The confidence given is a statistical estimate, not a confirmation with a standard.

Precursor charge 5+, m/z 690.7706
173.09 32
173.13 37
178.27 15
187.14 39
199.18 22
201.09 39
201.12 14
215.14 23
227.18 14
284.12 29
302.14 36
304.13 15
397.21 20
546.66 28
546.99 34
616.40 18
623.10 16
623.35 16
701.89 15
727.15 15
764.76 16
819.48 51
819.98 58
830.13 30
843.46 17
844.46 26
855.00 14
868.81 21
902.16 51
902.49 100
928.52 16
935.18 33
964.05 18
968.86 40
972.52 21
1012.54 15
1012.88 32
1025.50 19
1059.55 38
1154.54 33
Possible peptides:
  AETLMTVTDPVHDIAFAPNLGRSFHILAIATK (confidence 90%)
PTMs: none | Formula: C156H249N41O45S | Precursor mass error: -0.3 ppm | Share of listed intensity explained: 76% | From protein: Nucleoporin SEH1 (SEH1L, Q96EE3) | Location: 212-243 | Organism: Homo sapiens | Order taken from the database: A1-E2, T8-D9, P10-V11, H12-I14, P18-I26, L27-K32
Interpreted peaks: 173.09 a2, 173.13 int TV-CO, 187.14 int TL-CO, 199.18 int IL-CO, 201.09 b2, 201.12 int TV, 215.14 int TL, 227.18 int IL, 284.12 b3-H2O, 302.14 b3, 397.21 b4-H2O, 546.66 y15^3, 546.99 y15^3 iso1, 616.40 y6, 764.76 y21^3, 819.48 y15^2, 819.98 y15^2 iso1, 830.13 y23^3, 855.00 y16^2, 902.16 y25^3, 902.49 y25^3 iso1, 928.52 y17^2, 935.18 y26^3, 964.05 y18^2, 968.86 y27^3, 1012.54 y28^3, 1012.88 y28^3 iso1

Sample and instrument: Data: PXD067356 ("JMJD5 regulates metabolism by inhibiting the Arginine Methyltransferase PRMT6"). The study's record names Homo sapiens and Mus musculus. The sample: genotype: JMJD5 catalytically dead mutant. The protease used was trypsin. Instrument = Orbitrap Fusion Lumos; fragmentation = HCD.